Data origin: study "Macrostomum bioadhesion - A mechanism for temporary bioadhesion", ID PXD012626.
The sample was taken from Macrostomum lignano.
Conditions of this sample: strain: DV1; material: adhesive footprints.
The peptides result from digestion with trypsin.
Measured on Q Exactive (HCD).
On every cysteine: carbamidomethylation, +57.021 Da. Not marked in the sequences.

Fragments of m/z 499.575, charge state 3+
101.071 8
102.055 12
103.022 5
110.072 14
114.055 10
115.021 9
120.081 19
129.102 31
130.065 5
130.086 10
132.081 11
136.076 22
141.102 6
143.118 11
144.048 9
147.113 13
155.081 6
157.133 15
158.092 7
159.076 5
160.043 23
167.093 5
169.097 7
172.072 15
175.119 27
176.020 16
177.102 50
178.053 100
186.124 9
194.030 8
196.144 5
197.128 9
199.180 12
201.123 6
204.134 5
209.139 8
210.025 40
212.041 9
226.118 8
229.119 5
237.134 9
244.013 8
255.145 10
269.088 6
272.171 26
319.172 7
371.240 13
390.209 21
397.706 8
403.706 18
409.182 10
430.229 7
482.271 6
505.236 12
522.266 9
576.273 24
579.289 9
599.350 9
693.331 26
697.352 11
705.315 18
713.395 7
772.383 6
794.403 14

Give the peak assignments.
175.12 [y1 +R], 319.17 [y3 +SG], 390.21 [y4 +A], 505.24 [y5 +D], 576.27 [y6 +A], 705.32 [y7 +E], 237.13 [b2 +HV], 409.18 [b4 +GD], 522.27 [b5 +L], 579.29 [b6 +G], 693.33 [b7 +N], 158.09 [y1-NH3], 209.14 [a2], 102.06 [imm. E], 110.07 [imm. H]

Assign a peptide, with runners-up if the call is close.
HVGDLGNVEADASGR
Conf.: very high, 99%
Other possibilities: -

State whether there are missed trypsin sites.
None.

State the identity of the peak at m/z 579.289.
m/z 579.289 = b6; the first 6 residues (HVGDLG), charge 1+.

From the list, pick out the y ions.
y1, y3, y4, y5, y6 and y7.